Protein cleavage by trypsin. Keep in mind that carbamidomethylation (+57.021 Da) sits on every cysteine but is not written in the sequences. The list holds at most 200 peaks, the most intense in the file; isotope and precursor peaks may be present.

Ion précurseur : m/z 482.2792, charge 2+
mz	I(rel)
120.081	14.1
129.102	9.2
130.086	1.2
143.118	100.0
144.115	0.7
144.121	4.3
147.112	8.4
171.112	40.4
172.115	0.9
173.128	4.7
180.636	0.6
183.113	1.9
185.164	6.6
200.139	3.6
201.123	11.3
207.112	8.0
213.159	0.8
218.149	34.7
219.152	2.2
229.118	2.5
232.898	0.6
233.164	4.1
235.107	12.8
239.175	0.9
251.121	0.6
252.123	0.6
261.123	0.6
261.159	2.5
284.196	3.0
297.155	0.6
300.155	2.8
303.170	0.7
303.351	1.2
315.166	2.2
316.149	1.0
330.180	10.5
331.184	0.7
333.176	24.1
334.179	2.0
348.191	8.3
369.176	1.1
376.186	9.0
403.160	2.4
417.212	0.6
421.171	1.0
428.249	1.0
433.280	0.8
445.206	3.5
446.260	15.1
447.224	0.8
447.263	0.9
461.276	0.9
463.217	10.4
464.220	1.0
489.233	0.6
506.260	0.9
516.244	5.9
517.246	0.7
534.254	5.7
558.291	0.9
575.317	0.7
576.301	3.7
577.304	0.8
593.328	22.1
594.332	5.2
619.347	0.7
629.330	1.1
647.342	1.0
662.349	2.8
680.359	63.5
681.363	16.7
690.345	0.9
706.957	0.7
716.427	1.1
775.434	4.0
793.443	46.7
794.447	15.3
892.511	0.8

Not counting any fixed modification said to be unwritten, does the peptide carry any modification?
Negative.

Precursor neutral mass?
That works out to 962.544 Da: (m/z − 1.00728) × 2.

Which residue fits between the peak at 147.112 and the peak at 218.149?
The two peaks differ by 71.037; this matches alanine (A), residue mass 71.037.

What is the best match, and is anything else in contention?
AVISFIDAK
Probability correct: 99%
Alternative assignments: none

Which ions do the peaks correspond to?
120.081 is imm(F), 129.102 is y1-H2O, 130.086 is y1-NH3, 143.118 is a2, 144.121 is a2 13C, 147.112 is y1, 171.112 is b2, 172.115 is b2 13C, 185.164 is int(VI-CO), 200.139 is y2-H2O, 201.123 is y2-NH3, 207.112 is int(SF-CO), 213.159 is int(VI), 218.149 is y2, 219.152 is y2 13C, 229.118 is int(ID), 233.164 is int(FI-CO), 235.107 is int(SF), 261.159 is int(FI), 284.196 is b3, 300.155 is int(IDA), 315.166 is y3-H2O, 316.149 is y3-NH3, 330.180 is int(ISF-H2O), 331.184 is int(ISF-H2O) 13C, 333.176 is y3, 334.179 is y3 13C, 348.191 is int(ISF), 376.186 is int(FID), 428.249 is y4-H2O, 446.260 is y4, 447.224 is int(FIDA), 447.263 is y4 13C, 461.276 is int(ISFI), 463.217 is int(SFID), 464.220 is int(SFID) 13C, 575.317 is y5-H2O, 576.301 is y5-NH3, 577.304 is y5-NH3 13C, 593.328 is y5, 594.332 is y5 13C, 662.349 is y6-H2O, 680.359 is y6, 681.363 is y6 13C, 775.434 is y7-H2O, 793.443 is y7, 794.447 is y7 13C, 892.511 is y8

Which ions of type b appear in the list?
b2 and b3.

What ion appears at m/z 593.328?
The ion observed at m/z 593.328 is y5. It represents the last 5 residues (FIDAK), charge 1+.